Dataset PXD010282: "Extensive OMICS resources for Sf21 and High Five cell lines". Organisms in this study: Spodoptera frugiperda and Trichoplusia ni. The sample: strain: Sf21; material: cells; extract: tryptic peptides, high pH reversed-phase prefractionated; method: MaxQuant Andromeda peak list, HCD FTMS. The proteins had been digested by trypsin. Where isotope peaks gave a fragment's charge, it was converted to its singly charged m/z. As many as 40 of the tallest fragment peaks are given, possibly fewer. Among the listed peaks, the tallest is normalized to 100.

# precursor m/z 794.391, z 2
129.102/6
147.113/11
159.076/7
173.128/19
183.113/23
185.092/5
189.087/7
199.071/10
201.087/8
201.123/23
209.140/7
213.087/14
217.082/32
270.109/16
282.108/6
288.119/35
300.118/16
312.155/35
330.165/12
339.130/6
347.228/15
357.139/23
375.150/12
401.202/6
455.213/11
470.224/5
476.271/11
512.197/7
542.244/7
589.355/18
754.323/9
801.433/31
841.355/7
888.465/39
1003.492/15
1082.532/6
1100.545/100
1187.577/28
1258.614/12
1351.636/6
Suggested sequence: ISEASPDSPDLESLK [0.99]
PTMs: none
Molecular formula: C67H110N16O28
Calculated monoisotopic mass: 1586.7675 Da
Matched intensity: 91%
Bonds covered: 11 of 14
Marked peaks:
y10: 1100.545
y8: 888.465
internal SEA: 288.119
b3-H2O: 312.155
internal SE: 217.082
y7: 801.433
y11: 1187.577
b2-H2O: 183.113
b2: 201.123
a2: 173.128
y5: 589.355
internal SEA-H2O: 270.109
internal SPD: 300.118
y3: 347.228
y9: 1003.492
internal PD: 213.087
y12: 1258.614
b3: 330.165
internal SEAS: 375.150
internal PDLE: 455.213
y1: 147.113
y4: 476.271
internal SE-H2O: 199.071
internal EA: 201.087
internal PDLES: 542.244
internal SE-CO: 189.087
internal AS: 159.076
internal PDSPD: 512.197
y1-H2O: 129.102
y10-H2O: 1082.532
b4: 401.202
internal SPD-H2O: 282.108
internal SP: 185.092
b5-H2O: 470.224